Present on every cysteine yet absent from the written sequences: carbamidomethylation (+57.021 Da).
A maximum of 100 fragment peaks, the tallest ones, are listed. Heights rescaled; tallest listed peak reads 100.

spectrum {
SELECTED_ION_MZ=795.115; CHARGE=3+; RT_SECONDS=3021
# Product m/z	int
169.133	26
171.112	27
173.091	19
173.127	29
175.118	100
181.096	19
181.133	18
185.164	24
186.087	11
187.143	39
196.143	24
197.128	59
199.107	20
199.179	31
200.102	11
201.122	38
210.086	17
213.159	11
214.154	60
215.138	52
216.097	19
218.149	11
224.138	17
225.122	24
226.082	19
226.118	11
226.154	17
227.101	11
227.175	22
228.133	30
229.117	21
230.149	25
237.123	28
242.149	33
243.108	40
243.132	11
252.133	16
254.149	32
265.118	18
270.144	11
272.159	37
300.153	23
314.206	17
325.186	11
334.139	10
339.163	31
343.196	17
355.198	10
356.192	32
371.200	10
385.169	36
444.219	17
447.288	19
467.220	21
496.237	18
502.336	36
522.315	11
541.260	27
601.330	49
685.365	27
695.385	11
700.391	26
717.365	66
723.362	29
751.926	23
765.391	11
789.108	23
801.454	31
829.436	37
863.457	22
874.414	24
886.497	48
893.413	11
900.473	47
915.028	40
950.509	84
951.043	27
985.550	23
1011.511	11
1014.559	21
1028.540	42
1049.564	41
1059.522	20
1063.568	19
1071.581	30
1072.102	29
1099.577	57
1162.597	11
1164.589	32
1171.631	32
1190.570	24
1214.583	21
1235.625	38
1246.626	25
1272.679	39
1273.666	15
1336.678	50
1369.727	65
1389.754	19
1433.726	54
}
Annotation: 447.288 y4, 1389.754 y12, 695.385 y12^2, 751.926 y13^2 +I, 801.454 y14^2 +V, 915.028 y16^2 +NL, 1014.559 y18^2 +QA, 1071.581 y19^2 +N, 242.149 b2 +QL, 356.192 b3 +N, 886.497 y8-H2O, 224.138 b2-H2O, 225.122 b2-NH3, 339.163 b3-NH3, 467.220 b4-NH3, 765.391 b7-NH3, 863.457 b8-H2O, 1063.568 b10-H2O, 214.154 a2, 789.108 precursor-H2O^3
Top hit: QLNQANLVISEIRNETIATKK - 0.90
PTMs: none; Theoretical neutral mass: 2382.3231 Da; Source protein: ATP synthase subunit b, chloroplastic (atpF, A0T0E9); Location: 81-101; Precursor neutral mass: 2382.323 Da; Residues the ladder does not order: Q1-L2, Q4-A5, N6-L7, S10-I17, A18-K21

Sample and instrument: The sample comes from Phaeodactylum tricornutum. Conditions of this sample: material: cells. Proteins were proteolysed with trypsin. Tandem mass spectra were obtained on Q Exactive Plus.